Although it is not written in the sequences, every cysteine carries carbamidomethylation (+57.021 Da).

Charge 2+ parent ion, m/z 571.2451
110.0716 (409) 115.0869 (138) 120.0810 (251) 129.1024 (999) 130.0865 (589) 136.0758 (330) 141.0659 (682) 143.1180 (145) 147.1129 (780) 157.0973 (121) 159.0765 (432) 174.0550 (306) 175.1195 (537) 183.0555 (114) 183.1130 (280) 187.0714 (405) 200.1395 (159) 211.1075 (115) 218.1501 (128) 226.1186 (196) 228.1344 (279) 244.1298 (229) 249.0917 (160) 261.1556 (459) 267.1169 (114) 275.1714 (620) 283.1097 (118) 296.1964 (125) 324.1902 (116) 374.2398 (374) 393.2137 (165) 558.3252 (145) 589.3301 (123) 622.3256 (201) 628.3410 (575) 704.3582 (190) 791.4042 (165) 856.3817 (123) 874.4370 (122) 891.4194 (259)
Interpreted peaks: 129.10 (y1-H2O); 130.09 (y1-NH3); 147.11 (y1); 159.08 (a2); 187.07 (b2); 244.13 (y2-NH3); 261.16 (y2); 374.24 (y3); 558.33 (y5-CH4SO); 622.33 (y5); 891.42 (y7-CH4SO)
Top candidate: ADDW(diox)TM(ox)INK
Probability correct: 90%
Theoretical neutral mass: 1140.4757 Da
Share of listed intensity explained: 41%
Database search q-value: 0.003
Measured neutral mass: 1140.476 Da

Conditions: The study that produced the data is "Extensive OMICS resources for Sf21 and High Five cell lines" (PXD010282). Species in the dataset: Spodoptera frugiperda and Trichoplusia ni. Recorded for this sample: strain: Sf21; material: cells; extract: tryptic peptides, high pH reversed-phase prefractionated; method: MaxQuant Andromeda peak list, HCD FTMS. Proteolysis: trypsin. Processing: isotope clusters collapsed and converted to charge 1; other peaks left as measured.